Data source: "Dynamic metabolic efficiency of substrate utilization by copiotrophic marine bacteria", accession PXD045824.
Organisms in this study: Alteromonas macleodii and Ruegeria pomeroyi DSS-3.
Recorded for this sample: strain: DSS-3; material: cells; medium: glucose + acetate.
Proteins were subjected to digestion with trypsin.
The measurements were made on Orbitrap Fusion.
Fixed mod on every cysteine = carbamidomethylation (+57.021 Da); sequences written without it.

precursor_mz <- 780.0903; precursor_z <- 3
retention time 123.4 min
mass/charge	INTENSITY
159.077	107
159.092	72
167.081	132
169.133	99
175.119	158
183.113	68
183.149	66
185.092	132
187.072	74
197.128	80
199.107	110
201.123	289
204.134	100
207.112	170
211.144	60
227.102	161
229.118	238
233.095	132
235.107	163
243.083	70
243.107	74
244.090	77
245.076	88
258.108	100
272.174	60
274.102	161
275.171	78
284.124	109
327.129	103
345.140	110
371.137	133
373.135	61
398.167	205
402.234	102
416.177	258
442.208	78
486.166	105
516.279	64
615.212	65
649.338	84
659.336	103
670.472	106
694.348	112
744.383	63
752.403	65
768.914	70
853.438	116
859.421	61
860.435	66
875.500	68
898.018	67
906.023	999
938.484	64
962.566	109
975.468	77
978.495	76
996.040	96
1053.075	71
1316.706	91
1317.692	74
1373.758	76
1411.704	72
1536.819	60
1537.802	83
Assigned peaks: {"y1 +R": 175.119, "y6": 649.338, "y9 +DTL": 978.495, "y13": 1373.758, "y14 +Y": 1536.819, "y14^2": 768.914, "y19^2": 996.040, "b2 +YA": 235.107, "a2": 207.112}
Rank 1: YAIGNALVYGPLKDTLGFGNVR
Reliability: very likely, 90%
Mods: none | Molecular formula: C108H168N28O30 | Error: +0.4 ppm | Cleavages seen: 7 of 21 | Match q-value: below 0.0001 | Protein: AMP-binding enzyme (SPO3296, Q5LNB6) | Protein's organism: Ruegeria pomeroyi | Measured neutral mass: 2337.249 Da | Order not shown by the fragments: Y1-A2, G4-V8, G10-K13, D14-L16, G17-V21
Probably co-isolated: EVLPEGWLSADTVWHVNPTGK (3+, m/z 779.06): y2 204.134, b2 229.118, y4 402.234, y5 516.279, y7 752.403, y8 938.484, y13 1411.704